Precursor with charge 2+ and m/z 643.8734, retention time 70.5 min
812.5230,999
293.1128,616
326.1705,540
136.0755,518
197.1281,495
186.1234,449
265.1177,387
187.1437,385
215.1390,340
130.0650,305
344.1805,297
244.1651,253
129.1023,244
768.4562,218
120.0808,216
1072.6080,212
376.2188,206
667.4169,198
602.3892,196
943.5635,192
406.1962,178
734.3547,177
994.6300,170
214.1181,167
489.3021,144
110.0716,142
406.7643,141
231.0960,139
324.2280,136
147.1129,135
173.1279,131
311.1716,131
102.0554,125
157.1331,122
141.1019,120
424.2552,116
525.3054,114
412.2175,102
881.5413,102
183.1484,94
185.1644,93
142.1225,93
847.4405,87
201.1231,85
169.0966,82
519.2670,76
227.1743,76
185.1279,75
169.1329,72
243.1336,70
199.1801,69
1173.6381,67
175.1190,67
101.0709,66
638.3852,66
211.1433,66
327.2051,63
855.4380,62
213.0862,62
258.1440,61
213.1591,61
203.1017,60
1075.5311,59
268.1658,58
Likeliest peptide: LTEMPILLTQK (prob. 0.99)
Modified residues: none
Monoisotopic mass: 1285.7316 Da
Precursor error: +0.5 ppm
Intensity explained: 42%
Bond coverage: 7 of 10
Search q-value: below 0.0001
Source protein: Tripeptidyl-peptidase 2 (100122357, A0A7M7IQV3)
Protein's organism: Nasonia vitripennis
Measured neutral mass: 1285.732 Da
Residues the ladder does not order: L1-T2, P5-I6, T9-Q10
Assigned peaks: 101.0709: imm Q, 102.0554: imm E, 129.1023: y1-H2O, 147.1129: y1, 187.1437: a2, 197.1281: b2-H2O, 215.1390: b2, 258.1440: y2-NH3, 324.2280: internal-PIL, 326.1705: b3-H2O, 344.1805: b3, 376.2188: y3, 406.7643: y7++, 489.3021: y4, 602.3892: y5, 812.5230: y7, 943.5635: y8, 1072.6080: y9

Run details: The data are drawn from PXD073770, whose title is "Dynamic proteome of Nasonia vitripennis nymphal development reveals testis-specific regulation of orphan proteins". The biological material was derived from Nasonia vitripennis. The protease used was trypsin. Measurements were performed with Q Exactive HF as the instrument.